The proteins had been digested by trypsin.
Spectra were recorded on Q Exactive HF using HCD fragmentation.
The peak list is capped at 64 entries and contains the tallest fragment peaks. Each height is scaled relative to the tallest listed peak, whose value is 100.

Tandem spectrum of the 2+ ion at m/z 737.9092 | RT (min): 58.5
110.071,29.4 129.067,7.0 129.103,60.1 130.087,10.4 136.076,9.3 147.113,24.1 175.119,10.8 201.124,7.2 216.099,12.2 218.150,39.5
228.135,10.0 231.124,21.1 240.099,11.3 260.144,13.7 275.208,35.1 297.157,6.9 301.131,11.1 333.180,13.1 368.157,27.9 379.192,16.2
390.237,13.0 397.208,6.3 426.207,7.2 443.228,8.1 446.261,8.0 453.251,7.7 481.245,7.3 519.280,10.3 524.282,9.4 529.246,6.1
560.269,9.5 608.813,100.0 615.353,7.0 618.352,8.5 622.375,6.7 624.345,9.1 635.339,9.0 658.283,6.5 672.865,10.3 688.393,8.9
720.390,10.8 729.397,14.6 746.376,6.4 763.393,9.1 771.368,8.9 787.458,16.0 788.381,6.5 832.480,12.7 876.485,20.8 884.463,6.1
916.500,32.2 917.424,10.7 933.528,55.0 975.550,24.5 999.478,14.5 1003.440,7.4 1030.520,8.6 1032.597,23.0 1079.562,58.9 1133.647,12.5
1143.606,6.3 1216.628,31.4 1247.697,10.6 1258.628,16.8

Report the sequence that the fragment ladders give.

In neutral form, the 2+ precursor at m/z 737.9092 has a mass of 1473.804 Da.

y ladder, starting at 19.018 for water plus a proton, read from the C-terminus:
y1 147.113: +128.095 = K
y2 275.208: +128.095 = K
y3 390.237: +115.029 = a mass that would fit D
y4 519.280: +129.043 = E
y5 618.352: +99.072 = V
y7 832.480: +214.128 = perhaps L/I + T (order unknown)
y8 933.528: +101.048 = T
y9 1032.597: +99.069 = V
y10 1133.647: +101.050 = T
y11 1247.697: +114.050 = N
Difference between MH+ and the last y ion: 227.11 = perhaps L/I + N, or Q + V (order unknown)

Stepping through the b ions from the N-terminus, beginning from a proton (1.007):
b(n) 129.067: +128.060 = perhaps Q, or A + G (order unknown)
b(n) 228.135: +99.068 = V
b(n) 443.228: +215.093 = perhaps N + T, or Q + S (order unknown)

Putting the steps together: (128.060 Da)VNTVT(214.128 Da)VE(115.029 Da)KK. This is not a full sequence.

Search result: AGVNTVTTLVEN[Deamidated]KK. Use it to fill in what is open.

128.060 Da is AG, whose residues add up to 128.059.
214.128 Da is TL, whose residues add up to 214.132.
115.029 Da is N[Deamidated], whose residues add up to 115.027.
Calculated mass 1473.804 Da; observed 1473.804 Da.

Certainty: 99%
Peak labels:
- b2, 129.067
- y1-H2O, 129.103
- y1-NH3, 130.087
- y1, 147.113
- b3, 228.135
- y2, 275.208
- y3, 390.237
- b5, 443.228
- y4, 519.280
- b6-H2O, 524.282
- y5, 618.352
- y11²⁺, 624.345
- precursor-NH3²⁺, 729.397
- y7, 832.480
- y8-NH3, 916.500
- y8, 933.528
- y9, 1032.597
- y10, 1133.647
- y11, 1247.697